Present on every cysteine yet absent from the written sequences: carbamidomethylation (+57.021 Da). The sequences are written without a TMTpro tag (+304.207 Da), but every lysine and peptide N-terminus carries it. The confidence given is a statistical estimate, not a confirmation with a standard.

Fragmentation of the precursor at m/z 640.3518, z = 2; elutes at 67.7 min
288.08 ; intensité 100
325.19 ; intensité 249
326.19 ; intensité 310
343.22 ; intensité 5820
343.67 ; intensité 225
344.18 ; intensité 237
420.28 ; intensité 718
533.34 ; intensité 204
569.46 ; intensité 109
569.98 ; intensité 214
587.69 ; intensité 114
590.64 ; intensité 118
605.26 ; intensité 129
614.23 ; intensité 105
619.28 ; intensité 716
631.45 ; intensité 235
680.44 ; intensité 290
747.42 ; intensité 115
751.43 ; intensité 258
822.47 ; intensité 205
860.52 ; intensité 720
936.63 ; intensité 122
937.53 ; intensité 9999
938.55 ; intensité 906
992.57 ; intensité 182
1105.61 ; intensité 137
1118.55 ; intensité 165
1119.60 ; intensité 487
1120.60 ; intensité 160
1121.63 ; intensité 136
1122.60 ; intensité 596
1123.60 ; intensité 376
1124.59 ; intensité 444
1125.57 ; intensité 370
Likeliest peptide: DLFAADPAR, 99%
Precursor mass error: -0.2 ppm; Explained intensity: 79%; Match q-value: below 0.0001; Source protein: Glucose-6-phosphate isomerase (pgi, A0A291Q622); Position in protein: 32-40; Organism: Streptomyces formicae; Order not fixed by the main ion series: P7-A8
Identified fragments:
y3-H2O	325.19
y3-NH3	326.19
y3	343.22
b1	420.28
b2	533.34
prec-H2O²⁺	631.45
b3	680.44
b4	751.43
b5	822.47
y8	860.52
b6	937.53
b6 M+1	938.55
b8	1105.61

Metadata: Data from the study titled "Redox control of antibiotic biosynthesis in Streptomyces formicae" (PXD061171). Species: Streptomyces formicae. Conditions of this sample: material: whole-cell biomass; medium: SFM agar; time: 5 days growth. Cleavage enzyme: trypsin. Recorded with CID fragmentation (instrument: Orbitrap Eclipse). MS2 resolution: low (0.5 m/z tolerance).